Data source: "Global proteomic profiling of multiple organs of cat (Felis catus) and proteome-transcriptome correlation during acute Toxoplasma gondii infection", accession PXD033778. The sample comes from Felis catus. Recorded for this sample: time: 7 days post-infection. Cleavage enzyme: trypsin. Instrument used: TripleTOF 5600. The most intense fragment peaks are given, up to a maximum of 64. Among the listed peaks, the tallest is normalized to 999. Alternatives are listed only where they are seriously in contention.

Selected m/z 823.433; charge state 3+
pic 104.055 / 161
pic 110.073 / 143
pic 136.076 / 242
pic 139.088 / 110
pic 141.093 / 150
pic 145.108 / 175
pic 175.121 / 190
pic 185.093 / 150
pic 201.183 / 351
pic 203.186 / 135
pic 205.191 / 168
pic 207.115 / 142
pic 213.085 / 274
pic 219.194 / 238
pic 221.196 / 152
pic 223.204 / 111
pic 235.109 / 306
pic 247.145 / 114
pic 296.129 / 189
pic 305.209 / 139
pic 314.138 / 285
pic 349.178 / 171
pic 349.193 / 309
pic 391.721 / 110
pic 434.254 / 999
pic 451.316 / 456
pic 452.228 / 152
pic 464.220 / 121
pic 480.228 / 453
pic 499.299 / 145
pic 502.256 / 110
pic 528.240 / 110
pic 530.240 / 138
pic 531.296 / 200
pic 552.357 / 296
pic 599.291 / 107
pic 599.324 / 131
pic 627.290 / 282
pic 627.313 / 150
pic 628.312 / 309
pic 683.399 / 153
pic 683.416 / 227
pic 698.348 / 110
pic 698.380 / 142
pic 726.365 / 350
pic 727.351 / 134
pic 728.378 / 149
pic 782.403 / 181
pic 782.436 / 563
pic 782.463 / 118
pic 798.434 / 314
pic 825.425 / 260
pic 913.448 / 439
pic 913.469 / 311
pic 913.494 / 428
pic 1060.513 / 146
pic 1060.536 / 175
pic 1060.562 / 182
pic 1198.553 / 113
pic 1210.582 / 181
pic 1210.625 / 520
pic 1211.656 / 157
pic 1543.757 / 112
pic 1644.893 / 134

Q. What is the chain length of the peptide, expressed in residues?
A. The peptide has 17 residues.

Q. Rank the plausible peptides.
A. [+304.2054]-EPPPGMFVVPDTVDMTK[+304.2054] [0.99]

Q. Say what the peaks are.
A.
- imm M, 104.055
- intact tag, 305.209
- b(1), 434.254
- y(1), 451.316
- internal PPPGM, 480.228
- internal PPGMF, 530.240
- b(2), 531.296
- y(2), 552.357
- internal PPPGMF, 627.290
- y(3), 683.399
- b(5), 782.436
- y(4), 798.434
- b(6), 913.469
- b(7), 1060.536
- y(8), 1210.625

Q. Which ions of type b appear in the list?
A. b1, b2, b5, b6 and b7.

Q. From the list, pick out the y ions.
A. y1, y2, y3, y4 and y8.